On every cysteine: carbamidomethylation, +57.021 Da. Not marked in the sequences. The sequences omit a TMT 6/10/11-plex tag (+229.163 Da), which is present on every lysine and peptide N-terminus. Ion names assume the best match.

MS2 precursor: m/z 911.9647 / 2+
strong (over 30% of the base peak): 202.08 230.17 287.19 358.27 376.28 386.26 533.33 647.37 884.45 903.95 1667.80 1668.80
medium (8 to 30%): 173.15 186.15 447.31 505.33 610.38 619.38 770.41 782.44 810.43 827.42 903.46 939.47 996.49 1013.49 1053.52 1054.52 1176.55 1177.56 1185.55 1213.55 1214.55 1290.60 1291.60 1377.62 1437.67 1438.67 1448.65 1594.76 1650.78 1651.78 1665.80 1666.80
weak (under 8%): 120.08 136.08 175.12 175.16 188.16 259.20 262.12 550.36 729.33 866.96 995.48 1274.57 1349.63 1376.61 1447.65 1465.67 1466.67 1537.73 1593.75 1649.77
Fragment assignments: 120.08: imm(F); 136.08: imm(Y); 230.17: tag ion; 259.20: a1; 262.12: int. FN; 287.19: b1; 358.27: a2; 376.28: y1; 386.26: b2; 447.31: y2; 505.33: a3; 533.33: b3; 610.38: y3; 619.38: a4; 647.37: b4; 770.41: y4; 782.44: a5; 810.43: b5; 827.42: y5; 884.45: y6; 903.46: prec-NH3^2; 939.47: b6; 995.48: y7-H2O; 996.49: b7; 1013.49: y7; 1053.52: b8; 1054.52: b8 iso1; 1176.55: y8; 1185.55: a9; 1213.55: b9; 1214.55: b9 iso1; 1290.60: y9; 1291.60: y9 iso1; 1376.61: b10; 1437.67: y10; 1447.65: b11
Top hit: GVFNYEGGCYAK
Match confidence: almost certain, 99%
Molecular formula: C77[13C]8H125N17[15N]2O23S
Calculated mass: 1821.9126 Da
Intensity explained: 63%
Bond coverage: 11 of 11
Measured neutral mass: 1821.915 Da
Termini: one end was not made by the enzyme

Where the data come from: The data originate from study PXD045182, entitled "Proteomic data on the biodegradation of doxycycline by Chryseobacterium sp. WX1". The sample derives from Chryseobacterium sp. P567. Conditions of this sample: strain: WX1; material: cells; time: 24 h; medium: doxycycline degradation medium. Enzyme: trypsin. Acquisition details: instrument Orbitrap Exploris 480, fragmentation HCD.